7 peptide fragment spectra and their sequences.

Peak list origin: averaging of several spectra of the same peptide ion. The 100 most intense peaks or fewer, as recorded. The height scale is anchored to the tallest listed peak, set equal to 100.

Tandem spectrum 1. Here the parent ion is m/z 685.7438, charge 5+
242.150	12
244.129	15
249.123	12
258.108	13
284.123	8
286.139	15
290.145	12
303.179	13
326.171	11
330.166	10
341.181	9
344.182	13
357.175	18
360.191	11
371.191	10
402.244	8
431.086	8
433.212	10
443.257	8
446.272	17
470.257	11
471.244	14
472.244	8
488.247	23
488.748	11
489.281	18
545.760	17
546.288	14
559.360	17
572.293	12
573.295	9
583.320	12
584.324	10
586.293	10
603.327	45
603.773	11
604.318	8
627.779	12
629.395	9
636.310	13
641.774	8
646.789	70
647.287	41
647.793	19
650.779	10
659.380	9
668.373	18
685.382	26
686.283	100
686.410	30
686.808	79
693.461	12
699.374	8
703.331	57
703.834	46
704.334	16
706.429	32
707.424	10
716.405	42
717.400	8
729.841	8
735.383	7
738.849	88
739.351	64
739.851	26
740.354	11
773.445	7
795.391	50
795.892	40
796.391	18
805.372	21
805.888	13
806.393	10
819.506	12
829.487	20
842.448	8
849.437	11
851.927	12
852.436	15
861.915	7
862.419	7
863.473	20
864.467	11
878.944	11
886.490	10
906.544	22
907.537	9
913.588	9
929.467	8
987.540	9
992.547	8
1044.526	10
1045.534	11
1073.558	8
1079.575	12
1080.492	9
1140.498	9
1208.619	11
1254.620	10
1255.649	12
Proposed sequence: VDAAIEESVIAHMNELLIALSDDAELSREDR
How sure: probable
Also possible: none found
Annotation: y13^2+ = 738.849, y11^2+ = 646.789, y13^2+ M+1 = 739.351, y12^2+ = 703.331, y14^2+ = 795.391, y12^2+ M+1 = 703.834, y11^2+ M+1 = 647.287, y14^2+ M+1 = 795.892, y13^2+ M+2 = 739.851, y8^2+ = 488.247, b15^2+ = 805.372, y11^2+ M+2 = 647.793, y14^2+ M+2 = 796.391, b4 = 357.175, y9^2+ = 545.760, y12^2+ M+2 = 704.334, b3 = 286.139, y15^2+ M+1 = 852.436, internal DAA = 258.108, b15^2+ M+1 = 805.888, y15^2+ = 851.927, y2 = 290.145, y13^2+ M+3 = 740.354, y8^2+ M+1 = 488.748, b5 = 470.257, internal ELS = 330.166, b15^2+ M+2 = 806.393, internal DAAI = 371.191, y13-H2O^2+ = 729.841, b16^2+ M+1 = 862.419, b16^2+ = 861.915

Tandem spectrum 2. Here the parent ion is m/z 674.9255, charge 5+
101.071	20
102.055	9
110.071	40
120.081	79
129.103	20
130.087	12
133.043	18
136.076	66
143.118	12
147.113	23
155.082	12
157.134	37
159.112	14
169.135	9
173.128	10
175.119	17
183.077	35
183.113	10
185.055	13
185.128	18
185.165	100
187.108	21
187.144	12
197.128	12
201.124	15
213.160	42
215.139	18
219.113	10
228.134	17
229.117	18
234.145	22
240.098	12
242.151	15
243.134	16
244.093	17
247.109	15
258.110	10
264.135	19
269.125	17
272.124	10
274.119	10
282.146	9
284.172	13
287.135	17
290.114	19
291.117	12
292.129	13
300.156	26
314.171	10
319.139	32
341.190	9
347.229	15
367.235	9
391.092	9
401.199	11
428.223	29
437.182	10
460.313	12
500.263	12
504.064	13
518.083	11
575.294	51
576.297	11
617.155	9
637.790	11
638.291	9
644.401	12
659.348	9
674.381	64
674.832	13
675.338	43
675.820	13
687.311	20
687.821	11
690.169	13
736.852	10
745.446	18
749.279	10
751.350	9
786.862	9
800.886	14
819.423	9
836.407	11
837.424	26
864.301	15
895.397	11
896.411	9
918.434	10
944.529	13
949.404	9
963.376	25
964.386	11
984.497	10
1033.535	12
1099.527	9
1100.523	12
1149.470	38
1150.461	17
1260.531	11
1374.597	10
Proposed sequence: VLVDGAQAVM[Oxidation]HHPVDVQALDC[Carbamidomethyl]DFYVFSGHK
How sure: probable
Also possible: none found
Annotation: a2 = 185.165, F immonium = 120.081, Y immonium = 136.076, y5 = 575.294, b2 = 213.160, H immonium = 110.071, y4 = 428.223, internal ALD = 300.156, y7 = 837.424, y1 = 147.113, Q immonium = 101.071, y1-H2O = 129.103, C(cam) immonium = 133.043, internal DGA = 244.093, y2 = 284.172, internal FSG = 292.129, y1-NH3 = 130.087, y9 M+1 = 1100.523, y5 M+1 = 576.297, internal VDG = 272.124, internal VDV = 314.171, y8 = 984.497, y11 = 1374.597, internal FSG-H2O = 274.119, y9 = 1099.527, y3 = 341.190, internal DC[Carbamidomethyl]D = 391.092, y7-H2O = 819.423

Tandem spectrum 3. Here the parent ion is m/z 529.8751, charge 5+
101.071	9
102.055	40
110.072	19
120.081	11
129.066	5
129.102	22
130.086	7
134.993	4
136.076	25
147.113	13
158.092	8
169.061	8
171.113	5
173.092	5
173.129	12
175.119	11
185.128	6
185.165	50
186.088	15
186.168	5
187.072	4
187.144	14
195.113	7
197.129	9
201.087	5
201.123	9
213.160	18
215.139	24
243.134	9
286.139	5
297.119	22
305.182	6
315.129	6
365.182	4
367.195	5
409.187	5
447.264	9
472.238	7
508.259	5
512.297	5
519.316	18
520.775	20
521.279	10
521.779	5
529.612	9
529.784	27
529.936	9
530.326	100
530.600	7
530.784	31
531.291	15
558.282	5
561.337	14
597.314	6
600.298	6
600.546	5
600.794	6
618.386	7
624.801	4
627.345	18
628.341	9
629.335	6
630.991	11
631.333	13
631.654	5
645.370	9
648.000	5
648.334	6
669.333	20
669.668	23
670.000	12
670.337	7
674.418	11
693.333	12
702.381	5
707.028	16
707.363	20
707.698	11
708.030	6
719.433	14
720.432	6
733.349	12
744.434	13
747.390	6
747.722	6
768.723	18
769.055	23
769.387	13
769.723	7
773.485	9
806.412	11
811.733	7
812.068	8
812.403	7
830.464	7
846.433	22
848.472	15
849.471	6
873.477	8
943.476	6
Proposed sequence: VLEGQIDDRESPLHIHLGQVM[Oxidation]SR
How sure: confident
Also possible: none found
Annotation: a2 = 185.165, E immonium = 102.055, y17^3+ M+1 = 669.668, y20^3+ M+1 = 769.055, internal EGQ-H2O = 297.119, y18^3+ M+1 = 707.363, y17^3+ = 669.333, H immonium = 110.072, b2 = 213.160, y20^3+ = 768.723, y18^3+ = 707.028, y16^3+ M+1 = 631.333, y20^3+ M+2 = 769.387, y17^3+ M+2 = 670.000, y6 = 693.333, y16^3+ = 630.991, y7 = 806.412, y1 = 175.119, y18^3+ M+2 = 707.698, Q immonium = 101.071, y21^3+ M+1 = 812.068, y1-NH3 = 158.092, y20^3+ M+3 = 769.723, y8^2+ = 472.238, y17^3+ M+3 = 670.337, y21^3+ M+2 = 812.403, y21^3+ = 811.733, y6-CH4SO = 629.335, y8 = 943.476, y10^2+ = 597.314, internal EGQ = 315.129, y18^3+ M+3 = 708.030, a2 M+1 = 186.168, y3 = 409.187, y4 = 508.259, y12^2+ = 702.381

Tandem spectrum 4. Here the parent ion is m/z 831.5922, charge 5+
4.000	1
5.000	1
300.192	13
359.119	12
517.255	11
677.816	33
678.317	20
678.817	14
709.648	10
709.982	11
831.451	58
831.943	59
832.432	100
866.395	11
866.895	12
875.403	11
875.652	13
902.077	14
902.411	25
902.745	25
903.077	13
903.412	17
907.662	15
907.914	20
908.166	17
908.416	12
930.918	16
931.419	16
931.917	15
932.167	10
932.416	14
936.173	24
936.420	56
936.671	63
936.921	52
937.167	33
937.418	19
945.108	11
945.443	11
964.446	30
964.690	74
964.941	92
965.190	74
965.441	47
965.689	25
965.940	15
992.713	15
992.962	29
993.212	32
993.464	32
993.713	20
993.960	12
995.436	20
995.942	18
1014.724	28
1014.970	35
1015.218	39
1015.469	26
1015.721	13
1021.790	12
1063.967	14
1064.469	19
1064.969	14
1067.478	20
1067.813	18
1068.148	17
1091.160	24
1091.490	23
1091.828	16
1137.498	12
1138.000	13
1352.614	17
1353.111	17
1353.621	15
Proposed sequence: VSILDENIAHDDKPGLYFHEEYVDMC[Carbamidomethyl]RGPHVPNMR
How sure: probable
Also possible: none found
Annotation: y11^2+ = 677.816, y22^3+ M+1 = 902.411, y22^3+ M+2 = 902.745, y11^2+ M+1 = 678.317, y16^2+ = 995.436, y17^2+ M+1 = 1064.469, y16^2+ M+1 = 995.942, y22^2+ M+1 = 1353.111, y22^2+ = 1352.614, y15^2+ = 930.918, y15^2+ M+1 = 931.419, y22^2+ M+2 = 1353.621, y15^2+ M+2 = 931.917, y15^2+ M+3 = 932.416, y22^3+ = 902.077, y11^2+ M+2 = 678.817, y17^2+ = 1063.967, y17^2+ M+2 = 1064.969, y22^3+ M+3 = 903.077, y18^2+ M+1 = 1138.000, b3 = 300.192, y14^2+ M+1 = 866.895, y18^2+ = 1137.498, internal DEN = 359.119, y17^3+ M+1 = 709.982, y4 = 517.255, y14^2+ = 866.395, y17^3+ = 709.648

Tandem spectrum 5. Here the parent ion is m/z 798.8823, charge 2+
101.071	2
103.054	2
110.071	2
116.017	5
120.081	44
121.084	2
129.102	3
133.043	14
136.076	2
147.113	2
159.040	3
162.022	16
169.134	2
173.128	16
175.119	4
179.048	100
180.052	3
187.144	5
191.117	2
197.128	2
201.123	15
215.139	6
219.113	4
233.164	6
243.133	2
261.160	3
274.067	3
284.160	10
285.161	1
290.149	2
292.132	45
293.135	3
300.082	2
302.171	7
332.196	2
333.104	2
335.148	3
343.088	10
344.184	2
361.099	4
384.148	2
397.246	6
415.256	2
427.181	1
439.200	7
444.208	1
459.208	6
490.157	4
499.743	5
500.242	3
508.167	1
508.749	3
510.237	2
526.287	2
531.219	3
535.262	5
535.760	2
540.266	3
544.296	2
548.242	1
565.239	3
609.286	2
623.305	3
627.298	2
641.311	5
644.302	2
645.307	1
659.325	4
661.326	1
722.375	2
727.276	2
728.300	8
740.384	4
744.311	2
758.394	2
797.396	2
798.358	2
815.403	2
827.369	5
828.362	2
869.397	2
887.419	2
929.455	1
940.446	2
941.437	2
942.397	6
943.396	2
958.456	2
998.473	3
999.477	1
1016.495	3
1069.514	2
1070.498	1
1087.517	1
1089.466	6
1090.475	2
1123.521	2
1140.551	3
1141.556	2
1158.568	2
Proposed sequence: TVTIEDVGNSAAFLC[Carbamidomethyl]
How sure: confident
Also possible: none found
Annotation: y1 = 179.048, y2 = 292.132, F immonium = 120.081, a2 = 173.128, b2 = 201.123, C(cam) immonium = 133.043, b3-H2O = 284.160, b3 = 302.171, y3 = 439.200, internal FL-CO = 233.164, internal TIED = 459.208, b4-H2O = 397.246, internal TI = 215.139, internal TI-CO = 187.144, b6-H2O = 641.311, b7-H2O = 740.384, b6 = 659.325, internal AF = 219.113, b12-H2O = 1140.551, internal FL = 261.160, y2 M+1 = 293.135, b10-H2O = 998.473, b10 = 1016.495, y1 M+1 = 180.052, F immonium M+1 = 121.084, internal TIE = 344.184, y4 = 510.237, b12-H2O M+1 = 1141.556, internal AAF = 290.149, internal TI-H2O = 197.128, b7 = 758.394, internal AF-CO = 191.117, b5-H2O = 526.287, b5 = 544.296, b11-H2O = 1069.514, b4 = 415.256, internal AFL = 332.196, internal IE = 243.133, b12 = 1158.568, b11 = 1087.517, b10-H2O M+1 = 999.477, b11-NH3 = 1070.498, b3-H2O M+1 = 285.161, b9 = 929.455

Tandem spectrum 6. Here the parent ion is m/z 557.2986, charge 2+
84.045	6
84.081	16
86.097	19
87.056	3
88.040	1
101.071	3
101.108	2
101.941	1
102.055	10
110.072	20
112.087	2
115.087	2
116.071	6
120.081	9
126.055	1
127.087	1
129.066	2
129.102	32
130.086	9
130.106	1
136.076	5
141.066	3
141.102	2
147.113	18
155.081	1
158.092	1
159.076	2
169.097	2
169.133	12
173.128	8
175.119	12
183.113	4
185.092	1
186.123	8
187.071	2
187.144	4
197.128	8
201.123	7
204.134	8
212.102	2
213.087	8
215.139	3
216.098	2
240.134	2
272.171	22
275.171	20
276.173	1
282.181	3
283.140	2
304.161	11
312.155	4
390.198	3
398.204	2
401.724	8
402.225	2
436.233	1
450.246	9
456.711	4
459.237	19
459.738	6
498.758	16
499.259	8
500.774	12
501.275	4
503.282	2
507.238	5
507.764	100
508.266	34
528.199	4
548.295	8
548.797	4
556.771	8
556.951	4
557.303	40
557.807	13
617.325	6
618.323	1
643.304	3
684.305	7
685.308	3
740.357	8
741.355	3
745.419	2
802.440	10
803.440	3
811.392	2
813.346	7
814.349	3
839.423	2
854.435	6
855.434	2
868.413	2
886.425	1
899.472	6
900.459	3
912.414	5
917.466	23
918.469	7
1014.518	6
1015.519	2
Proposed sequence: VPN[Deamidated]GKNLDAGK
How sure: confident
Also possible: none found
Annotation: y10^2+ = 507.764, p^2+ = 557.303, y10^2+ M+1 = 508.266, y1-H2O = 129.102, y9 = 917.466, y3 = 275.171, y9^2+ = 459.237, L/I immonium = 86.097, y1 = 147.113, K-NH3 immonium = 84.081, y10-H2O^2+ = 498.758, p^2+ M+1 = 557.807, a2 = 169.133, y8 = 802.440, y1-NH3 = 130.086, b2 = 197.128, y10-H2O^2+ M+1 = 499.259, y2 = 204.134, y8^2+ = 401.724, p-H2O^2+ = 548.295, internal PN[Deamidated] = 213.087, y2-H2O = 186.123, y9 M+1 = 918.469, y10 = 1014.518, y6 = 617.325, y9^2+ M+1 = 459.738, b3 = 312.155, p-H2O^2+ M+1 = 548.797, y4 = 390.198, N immonium = 87.056, y8 M+1 = 803.440, internal AG-CO = 101.071, b8 = 839.423, y5 = 503.282, y8^2+ M+1 = 402.225, y10 M+1 = 1015.519, internal DA = 187.071, y7 = 745.419, internal PN[Deamidated]GK = 398.204, internal DA-CO = 159.076, internal AG = 129.066, b5-H2O^2+ = 240.134, K immonium = 101.108, y1-H2O M+1 = 130.106, y3 M+1 = 276.173, D immonium = 88.040, y6 M+1 = 618.323, internal PN[Deamidated]-CO = 185.092

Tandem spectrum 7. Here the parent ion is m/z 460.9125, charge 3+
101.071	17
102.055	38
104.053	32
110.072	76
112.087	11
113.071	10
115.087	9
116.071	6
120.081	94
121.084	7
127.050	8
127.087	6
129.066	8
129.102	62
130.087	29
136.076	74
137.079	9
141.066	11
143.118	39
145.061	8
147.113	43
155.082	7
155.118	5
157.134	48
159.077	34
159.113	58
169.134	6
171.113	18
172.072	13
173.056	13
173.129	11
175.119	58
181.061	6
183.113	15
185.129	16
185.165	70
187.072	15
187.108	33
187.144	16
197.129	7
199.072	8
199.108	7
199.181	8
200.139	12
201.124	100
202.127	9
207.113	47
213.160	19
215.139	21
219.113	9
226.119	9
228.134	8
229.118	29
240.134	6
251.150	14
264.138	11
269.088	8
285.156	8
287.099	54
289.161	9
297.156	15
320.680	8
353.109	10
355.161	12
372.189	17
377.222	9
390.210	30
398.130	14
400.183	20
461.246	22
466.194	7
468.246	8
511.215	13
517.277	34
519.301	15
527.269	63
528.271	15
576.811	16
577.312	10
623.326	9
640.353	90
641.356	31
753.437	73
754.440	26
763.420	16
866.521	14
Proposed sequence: VEN[Deamidated]GNIILHTNR
How sure: probable
Also possible: none found
Annotation: a2 = 201.124, y5 = 640.353, H immonium = 110.072, y6 = 753.437, y4 = 527.269, y1 = 175.119, internal N[Deamidated]GN = 287.099, E immonium = 102.055, y5 M+1 = 641.356, y3 = 390.210, b2 = 229.118, y6 M+1 = 754.440, internal N[Deamidated]GNI = 400.183, y10^2+ = 576.811, y9^2+ = 519.301, y4 M+1 = 528.271, y7 = 866.521, R-NH3 immonium = 112.087, y4^2+ = 264.138, y10^2+ M+1 = 577.312, y2 = 289.161, y5-NH3 = 623.326, a2 M+1 = 202.127, y6^2+ = 377.222, y5^2+ = 320.680, internal GNI = 285.156

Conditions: Sample origin: Escherichia coli. Fragmentation was done with HCD.